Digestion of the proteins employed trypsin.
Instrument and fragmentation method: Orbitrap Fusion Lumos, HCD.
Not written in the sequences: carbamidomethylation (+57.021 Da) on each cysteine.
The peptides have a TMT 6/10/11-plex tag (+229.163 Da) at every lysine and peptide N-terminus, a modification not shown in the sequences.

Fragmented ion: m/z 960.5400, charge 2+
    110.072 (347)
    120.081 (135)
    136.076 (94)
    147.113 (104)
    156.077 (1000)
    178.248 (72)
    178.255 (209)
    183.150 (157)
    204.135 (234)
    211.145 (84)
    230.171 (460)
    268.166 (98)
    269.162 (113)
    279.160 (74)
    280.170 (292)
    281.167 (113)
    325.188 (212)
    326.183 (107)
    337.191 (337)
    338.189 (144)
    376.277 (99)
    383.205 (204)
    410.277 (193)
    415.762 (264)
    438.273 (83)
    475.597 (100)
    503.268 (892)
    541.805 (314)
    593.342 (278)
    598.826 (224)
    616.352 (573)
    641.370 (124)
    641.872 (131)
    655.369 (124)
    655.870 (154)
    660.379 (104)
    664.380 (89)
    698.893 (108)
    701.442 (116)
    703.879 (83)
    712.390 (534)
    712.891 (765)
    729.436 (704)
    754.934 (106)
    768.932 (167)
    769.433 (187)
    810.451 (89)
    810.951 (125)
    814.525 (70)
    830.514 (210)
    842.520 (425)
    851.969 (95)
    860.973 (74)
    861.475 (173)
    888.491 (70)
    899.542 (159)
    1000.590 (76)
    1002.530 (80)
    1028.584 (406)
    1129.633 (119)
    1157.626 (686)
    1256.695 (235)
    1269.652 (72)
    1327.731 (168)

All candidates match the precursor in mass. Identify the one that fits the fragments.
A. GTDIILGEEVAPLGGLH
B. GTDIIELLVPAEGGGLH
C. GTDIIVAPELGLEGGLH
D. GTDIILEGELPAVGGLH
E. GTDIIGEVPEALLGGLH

A

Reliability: 99%
Peak labels: imm(H) 110.07, y1 156.08, int(PL-CO) 183.15, int(PL) 211.15, cleaved tag 230.17, int(VAP) 268.17, y2 269.16, int(PLGG) 325.19, y3 326.18, y4 383.21, int(PLGGL) 438.27, b3 503.27, y6 593.34, b4 616.35, y7 664.38, a5 701.44, b5 729.44, a6 814.53, b6 842.52, b7 899.54, a8 1000.59, b8 1028.58, a9 1129.63, b9 1157.63, b10 1256.70, b11 1327.73